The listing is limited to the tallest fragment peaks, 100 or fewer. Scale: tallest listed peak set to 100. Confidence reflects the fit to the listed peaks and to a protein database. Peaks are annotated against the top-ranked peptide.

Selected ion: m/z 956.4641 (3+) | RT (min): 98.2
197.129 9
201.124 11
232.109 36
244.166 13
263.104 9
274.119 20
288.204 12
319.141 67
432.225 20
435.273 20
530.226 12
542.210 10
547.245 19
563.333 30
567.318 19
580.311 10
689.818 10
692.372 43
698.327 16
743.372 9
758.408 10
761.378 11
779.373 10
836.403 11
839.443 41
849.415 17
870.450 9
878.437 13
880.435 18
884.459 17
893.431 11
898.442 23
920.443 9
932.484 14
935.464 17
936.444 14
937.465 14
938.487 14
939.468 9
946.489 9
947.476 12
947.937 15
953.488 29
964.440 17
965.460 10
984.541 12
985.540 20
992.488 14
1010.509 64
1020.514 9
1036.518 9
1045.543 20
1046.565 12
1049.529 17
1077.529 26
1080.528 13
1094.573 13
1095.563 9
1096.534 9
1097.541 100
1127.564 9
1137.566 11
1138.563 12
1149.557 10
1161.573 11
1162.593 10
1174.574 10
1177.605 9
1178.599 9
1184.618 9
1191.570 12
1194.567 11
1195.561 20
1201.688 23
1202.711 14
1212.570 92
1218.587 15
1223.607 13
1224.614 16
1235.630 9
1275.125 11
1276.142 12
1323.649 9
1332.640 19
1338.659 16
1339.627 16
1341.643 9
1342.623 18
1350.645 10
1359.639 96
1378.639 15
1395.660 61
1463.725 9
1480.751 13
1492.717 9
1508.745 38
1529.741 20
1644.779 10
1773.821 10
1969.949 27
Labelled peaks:
y2 288.204
y3 435.273
y4 563.333
y5 692.372
y6 839.443
y7 953.488
y8 1010.509
y9 1097.541
y10 1212.570
y11 1359.639
y13 1529.741
y14 1644.779
y15 1773.821
y17 1969.949
y21++ 1218.587
y22++ 1275.125
b2 319.141
b3 432.225
b6 761.378
b7 898.442
b9 1094.573
b10 1223.607
b12 1395.660
b12++ 698.327
b13 1508.745
y10-H2O 1194.567
y11-NH3 1342.623
b4-NH3 530.226
b6-H2O 743.372
b7-H2O 880.435
b12-NH3 1378.639
b12-NH3++ 689.818
b16-H2O++ 920.443
a7 870.450
a13 1480.751
PV internal 197.129
FD internal 263.104
b10 13C 1224.614
Proposed peptide: [+57.0215]-FNLDLTHPVEDGIFDSGNFEQFLR
Estimated probability: 45%
Could also be: another sequence or form, 55%

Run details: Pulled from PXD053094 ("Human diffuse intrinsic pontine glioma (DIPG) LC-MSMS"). The sample was obtained from Homo sapiens. Experimental condition: material: anti-Flag immunoprecipitate from whole-cell lysate; extract: Flag affinity pull-down, SDS-PAGE gel bands. The sample was digested using trypsin. MS2 spectra: HCD, acquired on Q Exactive HF.